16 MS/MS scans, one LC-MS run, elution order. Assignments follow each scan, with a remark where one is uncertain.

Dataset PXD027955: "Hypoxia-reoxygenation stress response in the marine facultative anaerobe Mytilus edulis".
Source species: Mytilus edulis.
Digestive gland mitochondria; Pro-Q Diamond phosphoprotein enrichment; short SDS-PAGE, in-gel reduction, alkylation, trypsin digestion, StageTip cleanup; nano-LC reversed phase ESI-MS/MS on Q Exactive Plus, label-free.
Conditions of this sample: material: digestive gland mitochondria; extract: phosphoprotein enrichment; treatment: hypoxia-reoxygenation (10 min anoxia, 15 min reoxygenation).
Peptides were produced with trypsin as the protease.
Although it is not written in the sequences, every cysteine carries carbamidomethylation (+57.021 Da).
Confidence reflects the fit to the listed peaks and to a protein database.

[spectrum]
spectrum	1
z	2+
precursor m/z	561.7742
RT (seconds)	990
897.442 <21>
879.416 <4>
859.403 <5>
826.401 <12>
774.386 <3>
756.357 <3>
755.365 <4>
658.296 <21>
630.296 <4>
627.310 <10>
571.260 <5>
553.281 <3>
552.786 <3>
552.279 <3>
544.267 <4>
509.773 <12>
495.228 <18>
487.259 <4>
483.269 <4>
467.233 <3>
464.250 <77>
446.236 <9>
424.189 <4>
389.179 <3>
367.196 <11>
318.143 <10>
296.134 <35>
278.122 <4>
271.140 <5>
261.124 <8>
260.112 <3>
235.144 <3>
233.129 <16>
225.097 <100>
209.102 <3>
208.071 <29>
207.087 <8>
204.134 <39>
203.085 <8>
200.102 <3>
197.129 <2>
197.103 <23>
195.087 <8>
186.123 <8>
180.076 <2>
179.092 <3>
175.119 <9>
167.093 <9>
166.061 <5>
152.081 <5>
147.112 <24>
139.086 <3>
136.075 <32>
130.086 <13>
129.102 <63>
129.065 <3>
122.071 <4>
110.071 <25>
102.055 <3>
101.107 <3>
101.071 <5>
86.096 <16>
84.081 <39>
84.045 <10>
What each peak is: 84.081 = Imm-K-NH3, 101.071 = int. AG-CO, 101.107 = Imm-K, 110.071 = Imm-H, 129.065 = int. AG, 129.102 = y1-H2O, 130.086 = y1-NH3, 136.075 = Imm-Y, 147.112 = y1, 186.123 = y2-H2O, 197.103 = a2, 200.102 = int. AAG, 204.134 = y2, 207.087 = b2-H2O, 209.102 = int. HA, 225.097 = b2, 233.129 = int. YP-CO, 261.124 = int. YP, 271.140 = int. AAGA, 278.122 = b3-H2O, 296.134 = b3, 318.143 = int. PYG, 367.196 = y3, 389.179 = int. GAYP, 424.189 = b5, 446.236 = y4-H2O, 464.250 = y4, 467.233 = a6, 495.228 = b6, 627.310 = y5, 630.296 = a7, 658.296 = b7, 755.365 = y7, 826.401 = y8, 897.442 = y9
Peptide call: SHAAGAYPYGK with an M+1 precursor [0.99]
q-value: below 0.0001; Precursor neutral mass: 1121.534 Da (M+1 peak); Residues whose order the peaks leave open: S1-H2

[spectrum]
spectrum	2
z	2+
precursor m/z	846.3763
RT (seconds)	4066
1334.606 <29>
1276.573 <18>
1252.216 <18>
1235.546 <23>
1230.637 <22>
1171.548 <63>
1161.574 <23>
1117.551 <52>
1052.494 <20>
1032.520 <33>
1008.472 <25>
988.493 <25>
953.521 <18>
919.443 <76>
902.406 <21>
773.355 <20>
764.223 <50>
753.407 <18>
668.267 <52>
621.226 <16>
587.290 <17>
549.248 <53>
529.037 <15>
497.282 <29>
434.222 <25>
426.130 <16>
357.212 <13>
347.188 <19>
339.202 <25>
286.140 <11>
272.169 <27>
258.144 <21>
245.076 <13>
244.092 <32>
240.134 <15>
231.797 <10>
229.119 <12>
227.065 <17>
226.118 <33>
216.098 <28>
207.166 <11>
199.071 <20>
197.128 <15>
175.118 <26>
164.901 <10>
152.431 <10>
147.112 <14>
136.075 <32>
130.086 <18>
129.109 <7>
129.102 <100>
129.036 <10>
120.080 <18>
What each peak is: 129.102 = y1-H2O, 130.086 = y1-NH3, 147.112 = y1, 216.098 = a2, 227.065 = b2-NH3, 244.092 = b2, 258.144 = y2-H2O, 347.188 = y3, 434.222 = y4, 549.248 = y5, 773.355 = y7-NH3, 902.406 = y8-NH3, 919.443 = y8, 1032.520 = y9, 1161.574 = y10, 1276.573 = y11
Peptide call: NENGDEIEQLDSAEK with an M+1 precursor [0.98]
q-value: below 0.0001; Precursor neutral mass: 1690.738 Da (M+1 peak); Residues whose order the peaks leave open: N1-E2, N3-G4, E8-L10, A13-E14

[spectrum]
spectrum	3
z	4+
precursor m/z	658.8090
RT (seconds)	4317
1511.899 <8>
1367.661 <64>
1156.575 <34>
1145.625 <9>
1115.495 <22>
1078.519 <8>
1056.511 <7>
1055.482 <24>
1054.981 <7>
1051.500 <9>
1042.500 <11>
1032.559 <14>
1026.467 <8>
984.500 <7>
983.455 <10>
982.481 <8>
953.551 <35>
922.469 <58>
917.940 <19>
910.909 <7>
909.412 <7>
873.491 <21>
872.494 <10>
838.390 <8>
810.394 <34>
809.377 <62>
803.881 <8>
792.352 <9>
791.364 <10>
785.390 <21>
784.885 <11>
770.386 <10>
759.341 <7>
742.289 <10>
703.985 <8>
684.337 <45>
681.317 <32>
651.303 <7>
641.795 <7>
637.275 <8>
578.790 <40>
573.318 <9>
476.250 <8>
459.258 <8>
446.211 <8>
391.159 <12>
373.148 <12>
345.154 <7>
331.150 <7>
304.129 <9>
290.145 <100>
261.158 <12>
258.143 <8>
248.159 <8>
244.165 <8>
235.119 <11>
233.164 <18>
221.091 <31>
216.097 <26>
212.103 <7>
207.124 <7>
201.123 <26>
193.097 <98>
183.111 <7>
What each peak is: 183.111 = int. SL-H2O, 193.097 = a2, 201.123 = int. SL, 207.124 = int. HP-CO, 212.103 = int. PN, 216.097 = int. NT, 221.091 = b2, 235.119 = int. HP, 258.143 = int. SLG, 290.145 = y2, 304.129 = b3-H2O, 391.159 = b4-H2O, 446.211 = int. HPNP, 578.790 = y9++, 681.317 = y5, 684.337 = y11++, 791.364 = y6-H2O, 792.352 = y6-NH3, 809.377 = y6, 922.469 = y7, 1026.467 = y17++, 1042.500 = y8-NH3, 1054.981 = y18++, 1055.482 = y18++ isotope, 1156.575 = y9, 1367.661 = y11
Peptide call: GYTSLGSMNNTHPNPHLQYIDDR with an M+2 precursor [0.85]
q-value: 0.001; Precursor neutral mass: 2631.207 Da (M+2 peak); Residues whose order the peaks leave open: G1-Y2, T3-L5, S7-H12, P13-N14, P15-H16, Y19-D21, D22-R23

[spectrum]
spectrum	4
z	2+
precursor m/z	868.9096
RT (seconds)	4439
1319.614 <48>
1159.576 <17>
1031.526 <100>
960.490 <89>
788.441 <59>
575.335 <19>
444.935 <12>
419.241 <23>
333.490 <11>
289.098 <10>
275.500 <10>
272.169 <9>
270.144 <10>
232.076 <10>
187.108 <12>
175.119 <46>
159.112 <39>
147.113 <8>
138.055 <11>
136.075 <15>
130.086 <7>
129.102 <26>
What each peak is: 159.112 = a2, 175.119 = y1, 187.108 = b2, 270.144 = b3-H2O, 289.098 = int. CQ, 419.241 = y3, 575.335 = y5, 788.441 = y7, 960.490 = y9, 1031.526 = y10, 1159.576 = y11, 1319.614 = y12
Peptide call: SVTECQAGDNVGVLMR with an M+1 precursor [0.99]
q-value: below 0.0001; Precursor neutral mass: 1735.805 Da (M+1 peak); Residues whose order the peaks leave open: S1-V2, T3-E4, G8-D9, N10-V11, G12-V13, L14-M15

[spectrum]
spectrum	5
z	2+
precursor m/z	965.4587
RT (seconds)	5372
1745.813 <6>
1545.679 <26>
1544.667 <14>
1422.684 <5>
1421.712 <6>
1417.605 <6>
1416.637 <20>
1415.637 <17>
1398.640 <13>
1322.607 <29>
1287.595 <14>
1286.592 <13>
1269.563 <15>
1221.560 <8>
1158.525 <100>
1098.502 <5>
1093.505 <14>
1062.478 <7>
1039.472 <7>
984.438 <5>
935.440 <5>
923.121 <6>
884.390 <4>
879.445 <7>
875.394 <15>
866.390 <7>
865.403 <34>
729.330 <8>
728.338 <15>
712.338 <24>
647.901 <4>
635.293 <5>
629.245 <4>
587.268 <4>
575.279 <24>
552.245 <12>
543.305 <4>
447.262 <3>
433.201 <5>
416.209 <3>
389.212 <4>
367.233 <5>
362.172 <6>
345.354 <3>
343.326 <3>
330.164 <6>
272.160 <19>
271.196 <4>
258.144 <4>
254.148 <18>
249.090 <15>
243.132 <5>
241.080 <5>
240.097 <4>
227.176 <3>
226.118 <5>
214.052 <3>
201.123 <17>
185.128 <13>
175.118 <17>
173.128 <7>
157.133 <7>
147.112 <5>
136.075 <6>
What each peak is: 136.075 = Imm-Y, 157.133 = a2, 173.128 = int. LS-CO, 175.118 = y1, 185.128 = b2, 201.123 = int. LS, 226.118 = int. QP, 243.132 = int. LE, 254.148 = b3-H2O, 272.160 = b3, 330.164 = int. SLE, 367.233 = b4-H2O, 389.212 = y3, 575.279 = y5, 635.293 = y10-NH3++, 712.338 = y6, 875.394 = y7, 1158.525 = y9, 1269.563 = y10-NH3, 1286.592 = y10, 1287.595 = y10 isotope, 1415.637 = y11, 1416.637 = y11 isotope, 1544.667 = y12, 1545.679 = y12 isotope
Peptide call: ALSLEEQPWYHGEVDR with an M+1 precursor [0.99]
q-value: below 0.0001; Precursor neutral mass: 1928.903 Da (M+1 peak); Residues whose order the peaks leave open: A1-L2, P8-W9, G12-E13, V14-D15

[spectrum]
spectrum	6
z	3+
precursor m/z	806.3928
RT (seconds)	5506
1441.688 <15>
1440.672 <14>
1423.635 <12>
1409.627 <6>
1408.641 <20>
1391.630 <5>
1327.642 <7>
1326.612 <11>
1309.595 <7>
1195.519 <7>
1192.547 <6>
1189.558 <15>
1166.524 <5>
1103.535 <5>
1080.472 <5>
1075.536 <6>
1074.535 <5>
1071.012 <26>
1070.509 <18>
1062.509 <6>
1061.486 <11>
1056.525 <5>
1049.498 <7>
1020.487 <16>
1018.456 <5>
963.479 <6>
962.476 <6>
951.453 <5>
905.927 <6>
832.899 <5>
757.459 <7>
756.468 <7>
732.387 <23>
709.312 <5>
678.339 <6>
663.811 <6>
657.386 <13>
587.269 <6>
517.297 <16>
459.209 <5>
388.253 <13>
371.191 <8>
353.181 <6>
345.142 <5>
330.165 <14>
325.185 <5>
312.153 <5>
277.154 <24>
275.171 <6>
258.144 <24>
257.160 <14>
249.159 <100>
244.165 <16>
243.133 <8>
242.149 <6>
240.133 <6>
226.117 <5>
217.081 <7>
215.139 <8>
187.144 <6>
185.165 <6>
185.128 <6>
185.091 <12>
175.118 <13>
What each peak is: 187.144 = int. LT-CO, 215.139 = int. LT, 217.081 = int. TD, 242.149 = int. QI, 243.133 = int. LE, 249.159 = a2, 257.160 = y2-H2O, 258.144 = y2-NH3, 275.171 = y2, 277.154 = b2, 312.153 = int. LTD-H2O, 330.165 = int. LTD, 345.142 = int. SQE, 353.181 = int. LEQ-H2O, 371.191 = int. LEQ, 388.253 = y3, 459.209 = int. TDLE, 517.297 = y4, 663.811 = y11++, 732.387 = y6, 832.899 = y14-NH3++, 905.927 = y15++, 962.476 = y16++, 1056.525 = y9-H2O, 1061.486 = y18-H2O++, 1062.509 = b18-H2O++, 1070.509 = y18++, 1071.012 = y18++ isotope, 1074.535 = y9, 1075.536 = y9 isotope, 1189.558 = y10, 1309.595 = y11-NH3, 1326.612 = y11, 1423.635 = y12-NH3, 1440.672 = y12, 1441.688 = y12 isotope
Peptide call: YLTDLEQINHDENVSQELQK with an M+1 precursor [0.99]
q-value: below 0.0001; Precursor neutral mass: 2416.157 Da (M+1 peak); Residues whose order the peaks leave open: Y1-L2, T3-D4, E6-I8, E12-V14, S15-Q16, Q19-K20

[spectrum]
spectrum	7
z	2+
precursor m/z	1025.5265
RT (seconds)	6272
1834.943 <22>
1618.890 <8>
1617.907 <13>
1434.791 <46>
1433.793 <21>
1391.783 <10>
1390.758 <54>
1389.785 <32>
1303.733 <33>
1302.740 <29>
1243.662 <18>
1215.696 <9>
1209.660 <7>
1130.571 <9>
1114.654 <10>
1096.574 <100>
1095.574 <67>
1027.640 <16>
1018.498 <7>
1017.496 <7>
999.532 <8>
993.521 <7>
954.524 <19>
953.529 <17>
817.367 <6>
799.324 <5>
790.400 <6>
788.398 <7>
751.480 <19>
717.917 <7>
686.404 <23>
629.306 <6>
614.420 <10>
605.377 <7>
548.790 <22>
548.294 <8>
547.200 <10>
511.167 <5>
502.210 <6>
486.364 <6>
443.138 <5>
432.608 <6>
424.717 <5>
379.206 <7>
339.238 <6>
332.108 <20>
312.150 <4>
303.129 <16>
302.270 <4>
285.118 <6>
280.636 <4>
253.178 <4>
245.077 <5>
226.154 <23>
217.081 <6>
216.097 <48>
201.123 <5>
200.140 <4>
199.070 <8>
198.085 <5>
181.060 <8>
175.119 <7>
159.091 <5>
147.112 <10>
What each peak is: 147.112 = y1, 198.085 = b2-H2O, 199.070 = b2-NH3, 216.097 = b2, 285.118 = b3-H2O, 303.129 = b3, 332.108 = int. SED, 379.206 = int. LHQ, 486.364 = y4, 547.200 = b5, 614.420 = y5, 751.480 = y6, 1027.640 = y8, 1114.654 = y9, 1215.696 = y10, 1302.740 = y11, 1303.733 = y11 isotope, 1389.785 = y12, 1617.907 = y14
Peptide call: SQSEDLSSTSYLHQLLLK with an M+1 precursor [0.99]
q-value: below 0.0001; Precursor neutral mass: 2049.038 Da (M+1 peak); Residues whose order the peaks leave open: S1-Q2, Y11-L12

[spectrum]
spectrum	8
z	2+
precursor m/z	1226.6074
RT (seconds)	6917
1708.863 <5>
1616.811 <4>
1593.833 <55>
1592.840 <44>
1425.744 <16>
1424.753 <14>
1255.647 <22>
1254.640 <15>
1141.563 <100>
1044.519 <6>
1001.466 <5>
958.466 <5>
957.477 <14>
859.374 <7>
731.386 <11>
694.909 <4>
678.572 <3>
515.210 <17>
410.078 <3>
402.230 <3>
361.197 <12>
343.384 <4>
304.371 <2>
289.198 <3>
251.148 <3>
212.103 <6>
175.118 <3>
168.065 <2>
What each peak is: 175.118 = y1, 212.103 = int. PN, 361.197 = y2, 515.210 = int. PNSTD, 731.386 = y5, 859.374 = b9, 957.477 = y7, 1044.519 = y8, 1141.563 = y9, 1254.640 = y10, 1255.647 = y10 isotope, 1424.753 = y12, 1592.840 = y14, 1593.833 = y14 isotope
Peptide call: VGTSPNSTDPAGLIPSPELQEWR with an M+1 precursor [0.85]
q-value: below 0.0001; Precursor neutral mass: 2451.200 Da (M+1 peak); Residues whose order the peaks leave open: V1-D9, P10-A11, G12-L13, P17-E18, L19-E21

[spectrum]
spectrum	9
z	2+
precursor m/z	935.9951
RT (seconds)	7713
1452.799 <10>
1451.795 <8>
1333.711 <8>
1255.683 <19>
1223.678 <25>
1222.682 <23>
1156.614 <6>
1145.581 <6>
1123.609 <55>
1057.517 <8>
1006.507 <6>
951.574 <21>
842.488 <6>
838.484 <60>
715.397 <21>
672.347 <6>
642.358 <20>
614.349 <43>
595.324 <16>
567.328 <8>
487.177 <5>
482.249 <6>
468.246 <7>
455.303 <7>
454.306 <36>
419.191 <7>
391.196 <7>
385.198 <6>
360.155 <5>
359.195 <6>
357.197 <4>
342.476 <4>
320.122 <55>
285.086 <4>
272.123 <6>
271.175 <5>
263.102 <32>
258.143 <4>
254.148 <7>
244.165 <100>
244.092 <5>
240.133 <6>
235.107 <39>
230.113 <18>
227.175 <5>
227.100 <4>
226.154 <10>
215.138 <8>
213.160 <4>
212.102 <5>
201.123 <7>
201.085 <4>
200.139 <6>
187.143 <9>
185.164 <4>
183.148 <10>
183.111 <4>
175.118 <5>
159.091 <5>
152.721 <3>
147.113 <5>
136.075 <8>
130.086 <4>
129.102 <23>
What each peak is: 129.102 = y1-H2O, 130.086 = y1-NH3, 147.113 = y1, 183.111 = int. VT-H2O, 201.123 = int. VT, 212.102 = int. TQ-H2O, 226.154 = y2-H2O, 230.113 = int. TQ, 235.107 = a2, 240.133 = int. GVT-H2O, 244.165 = y2, 254.148 = int. PVG, 258.143 = int. GVT, 263.102 = b2, 272.123 = int. VGD, 320.122 = b3, 391.196 = a4, 419.191 = b4, 454.306 = y4, 595.324 = int. PVGMPI, 642.358 = y6, 838.484 = y8, 951.574 = y9, 1123.609 = y11, 1222.682 = y12, 1223.678 = y12 isotope, 1333.711 = y13-NH3, 1451.795 = y14, 1452.799 = y14 isotope
Peptide call: DFGVTQVGDIPVGMPIPK with an M+1 precursor [0.99]
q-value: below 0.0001; Precursor neutral mass: 1869.976 Da (M+1 peak); Residues whose order the peaks leave open: D1-F2, T5-Q6, G8-D9, P11-V12, G13-M14, P15-I16

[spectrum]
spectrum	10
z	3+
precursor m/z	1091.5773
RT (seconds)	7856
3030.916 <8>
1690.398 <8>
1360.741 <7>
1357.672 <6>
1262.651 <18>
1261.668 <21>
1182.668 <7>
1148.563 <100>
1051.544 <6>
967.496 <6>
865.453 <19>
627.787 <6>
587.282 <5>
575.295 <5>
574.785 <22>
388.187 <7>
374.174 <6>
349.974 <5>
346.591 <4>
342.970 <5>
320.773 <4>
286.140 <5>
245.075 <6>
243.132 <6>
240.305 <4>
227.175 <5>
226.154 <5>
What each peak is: 226.154 = int. PK, 227.175 = int. LL, 243.132 = b2, 245.075 = int. DE, 286.140 = int. VEG, 388.187 = b3-H2O, 574.785 = y10++, 865.453 = y7, 1148.563 = y10, 1182.668 = b10
Peptide call: EIYEPKPVLLSVEGIDEVIPADSWSTTKR with an M+1 precursor [0.60]
Precursor neutral mass: 3271.710 Da (M+1 peak)

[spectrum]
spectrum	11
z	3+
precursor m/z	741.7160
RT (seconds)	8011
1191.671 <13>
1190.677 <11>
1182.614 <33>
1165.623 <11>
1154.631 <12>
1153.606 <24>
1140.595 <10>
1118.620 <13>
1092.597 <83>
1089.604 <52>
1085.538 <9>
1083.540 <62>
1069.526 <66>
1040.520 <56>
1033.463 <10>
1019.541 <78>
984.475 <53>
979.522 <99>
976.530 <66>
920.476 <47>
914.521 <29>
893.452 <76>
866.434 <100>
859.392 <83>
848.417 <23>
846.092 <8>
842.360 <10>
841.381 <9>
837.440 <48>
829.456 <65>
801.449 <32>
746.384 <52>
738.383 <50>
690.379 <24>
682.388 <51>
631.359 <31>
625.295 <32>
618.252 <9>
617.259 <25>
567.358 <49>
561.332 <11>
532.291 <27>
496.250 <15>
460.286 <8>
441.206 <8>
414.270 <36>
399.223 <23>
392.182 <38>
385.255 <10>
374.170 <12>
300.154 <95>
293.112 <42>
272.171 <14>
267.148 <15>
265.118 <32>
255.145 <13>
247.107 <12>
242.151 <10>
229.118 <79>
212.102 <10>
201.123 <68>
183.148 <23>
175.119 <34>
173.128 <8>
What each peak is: 175.119 = y1, 255.145 = y2-NH3, 272.171 = y2, 385.255 = y3, 532.291 = y4, 567.358 = y5-CH4SO, 617.259 = int. PNFEE, 631.359 = y5, 682.388 = y6-CH4SO, 738.383 = y12-NH3++, 746.384 = y6, 829.456 = y7-CH4SO, 841.381 = b7-H2O, 842.360 = b7-NH3, 859.392 = b7, 893.452 = y7, 976.530 = y8-CH4SO, 1040.520 = y8, 1069.526 = b9, 1089.604 = y9-CH4SO, 1153.606 = y9, 1182.614 = b10
Peptide call: KNPNFEEPILFFDVM(ox)LPR with an M+1 precursor [0.99]
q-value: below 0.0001; Precursor neutral mass: 2222.126 Da (M+1 peak); Residues whose order the peaks leave open: K1-E7, P8-I9

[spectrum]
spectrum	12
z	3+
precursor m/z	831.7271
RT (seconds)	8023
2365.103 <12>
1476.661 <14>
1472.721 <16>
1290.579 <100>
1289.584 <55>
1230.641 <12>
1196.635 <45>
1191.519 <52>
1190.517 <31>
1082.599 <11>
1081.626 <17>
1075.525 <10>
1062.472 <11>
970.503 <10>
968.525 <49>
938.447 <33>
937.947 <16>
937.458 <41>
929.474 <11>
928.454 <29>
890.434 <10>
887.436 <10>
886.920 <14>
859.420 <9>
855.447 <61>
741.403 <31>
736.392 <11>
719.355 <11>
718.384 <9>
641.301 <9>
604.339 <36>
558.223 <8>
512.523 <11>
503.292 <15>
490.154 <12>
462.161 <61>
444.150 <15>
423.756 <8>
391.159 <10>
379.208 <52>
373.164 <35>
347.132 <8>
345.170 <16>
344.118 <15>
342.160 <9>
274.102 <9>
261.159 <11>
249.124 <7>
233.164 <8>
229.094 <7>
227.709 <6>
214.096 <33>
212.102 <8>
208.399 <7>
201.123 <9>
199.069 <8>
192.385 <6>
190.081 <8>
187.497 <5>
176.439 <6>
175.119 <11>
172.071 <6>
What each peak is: 172.071 = b2, 175.119 = y1, 274.102 = int. TGD, 344.118 = b4, 391.159 = int. FQD, 490.154 = b5-NH3, 503.292 = y4, 604.339 = y5, 736.392 = y12++, 741.403 = y6, 855.447 = y7, 886.920 = y15++, 928.454 = y16-H2O++, 937.458 = y16++, 968.525 = y8, 1075.525 = y18++, 1081.626 = y9, 1196.635 = y10
Peptide call: NGN(deam)GYITGDEFQDIINHTTLNR [0.80]; alternatively N(deam)GNGYITGDEFQDIINHTTLNR [0.10]
Precursor neutral mass: 2492.159 Da

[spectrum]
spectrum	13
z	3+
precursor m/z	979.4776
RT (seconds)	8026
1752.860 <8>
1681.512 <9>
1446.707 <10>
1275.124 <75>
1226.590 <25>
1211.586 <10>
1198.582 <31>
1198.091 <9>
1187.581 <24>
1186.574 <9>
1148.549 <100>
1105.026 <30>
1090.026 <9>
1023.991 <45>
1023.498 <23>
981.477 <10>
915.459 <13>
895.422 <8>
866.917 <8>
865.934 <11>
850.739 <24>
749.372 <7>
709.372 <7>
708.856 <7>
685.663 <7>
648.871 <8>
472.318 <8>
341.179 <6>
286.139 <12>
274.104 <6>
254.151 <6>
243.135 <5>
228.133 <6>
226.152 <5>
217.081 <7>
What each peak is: 217.081 = int. DT, 243.135 = int. LE, 254.151 = int. PGV, 274.104 = int. GDT, 286.139 = b3, 341.179 = int. PGVS, 472.318 = y4, 708.856 = y12++, 865.934 = y15++, 915.459 = y16++, 1023.498 = y18++, 1023.991 = y18++ isotope, 1105.026 = y19++, 1148.549 = y20++, 1187.581 = b12-H2O, 1198.091 = y21++, 1226.590 = y22++, 1275.124 = y23++
Peptide call: LGDTPGVSYSEVANEALECGREELAIR with an M+1 precursor [0.90]
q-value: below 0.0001; Precursor neutral mass: 2935.411 Da (M+1 peak); Residues whose order the peaks leave open: L1-D3, S10-E11, A13-E15, A16-E23, L24-R27

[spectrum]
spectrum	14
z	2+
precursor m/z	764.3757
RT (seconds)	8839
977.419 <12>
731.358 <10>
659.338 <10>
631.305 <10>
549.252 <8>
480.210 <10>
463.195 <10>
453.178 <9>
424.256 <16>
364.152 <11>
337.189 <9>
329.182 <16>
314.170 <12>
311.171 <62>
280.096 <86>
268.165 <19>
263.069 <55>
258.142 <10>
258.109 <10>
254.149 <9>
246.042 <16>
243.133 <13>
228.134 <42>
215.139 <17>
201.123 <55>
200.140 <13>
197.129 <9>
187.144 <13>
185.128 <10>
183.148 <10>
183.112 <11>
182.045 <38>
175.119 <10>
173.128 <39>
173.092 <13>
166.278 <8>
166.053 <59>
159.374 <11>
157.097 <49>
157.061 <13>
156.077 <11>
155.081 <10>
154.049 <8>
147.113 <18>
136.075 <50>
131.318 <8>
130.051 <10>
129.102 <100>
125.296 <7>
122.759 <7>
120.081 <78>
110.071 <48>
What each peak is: 129.102 = a2, 136.075 = Imm-Y, 155.081 = int. AT-H2O, 157.097 = b2, 166.053 = y1, 173.092 = int. AT, 173.128 = int. SL-CO, 183.112 = int. SL-H2O, 185.128 = int. IA, 187.144 = int. TI-CO, 197.129 = int. TI-H2O, 200.140 = a3, 201.123 = int. SL, 215.139 = int. TI, 228.134 = b3, 243.133 = int. LE, 263.069 = y2-NH3, 280.096 = y2, 311.171 = b4-H2O, 314.170 = int. IAE, 329.182 = b4, 364.152 = int. AEY, 424.256 = b5-H2O, 480.210 = y4
Peptide call: GVATIAEYLESLNM(ox) with an M+1 precursor [0.85]
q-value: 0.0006; Precursor neutral mass: 1526.737 Da (M+1 peak); Residues whose order the peaks leave open: G1-V2, I5-E10, S11-L12

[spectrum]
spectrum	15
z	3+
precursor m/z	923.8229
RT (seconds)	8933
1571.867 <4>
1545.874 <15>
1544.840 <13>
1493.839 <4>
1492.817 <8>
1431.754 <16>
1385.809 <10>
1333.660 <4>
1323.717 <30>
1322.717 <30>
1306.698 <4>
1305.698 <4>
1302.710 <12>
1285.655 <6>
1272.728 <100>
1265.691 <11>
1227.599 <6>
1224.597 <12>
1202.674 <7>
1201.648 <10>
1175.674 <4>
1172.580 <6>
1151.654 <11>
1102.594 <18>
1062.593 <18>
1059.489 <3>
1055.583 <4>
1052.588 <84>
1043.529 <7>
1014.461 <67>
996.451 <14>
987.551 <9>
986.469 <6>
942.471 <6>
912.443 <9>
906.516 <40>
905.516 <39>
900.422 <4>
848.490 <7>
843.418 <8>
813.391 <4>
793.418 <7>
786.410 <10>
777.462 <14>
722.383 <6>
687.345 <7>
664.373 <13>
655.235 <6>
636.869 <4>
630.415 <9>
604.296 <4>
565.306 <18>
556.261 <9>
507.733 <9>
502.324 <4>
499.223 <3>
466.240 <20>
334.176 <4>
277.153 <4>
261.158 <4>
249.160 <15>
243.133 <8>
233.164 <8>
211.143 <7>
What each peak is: 233.164 = a2, 261.158 = b2, 499.223 = b9-NH3++, 502.324 = y4, 507.733 = b9++, 556.261 = b10++, 604.296 = b11-NH3++, 630.415 = y5, 813.391 = b7, 900.422 = b8, 986.469 = a9, 996.451 = b9-H2O, 1014.461 = b9, 1102.594 = y9, 1224.597 = b11, 1302.710 = y11, 1431.754 = y12, 1544.840 = y13
Peptide call: FIVHSDNSNPLLETVDDLEKEILK with an M+1 precursor [0.99]
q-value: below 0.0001; Precursor neutral mass: 2768.447 Da (M+1 peak); Residues whose order the peaks leave open: F1-I2, V3-N7, T14-V15, D16-E19, E21-K24

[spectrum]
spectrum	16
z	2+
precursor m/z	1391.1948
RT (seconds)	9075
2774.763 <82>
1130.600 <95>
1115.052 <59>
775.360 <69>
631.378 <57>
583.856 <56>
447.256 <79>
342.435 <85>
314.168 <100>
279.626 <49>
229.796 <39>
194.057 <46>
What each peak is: 314.168 = b3, 447.256 = y4, 631.378 = y6, 1130.600 = y11
Peptide call: VVDVSYGGENGFNQAIELAADALSNVK with an M+1 precursor [0.55]
Precursor neutral mass: 2780.375 Da (M+1 peak)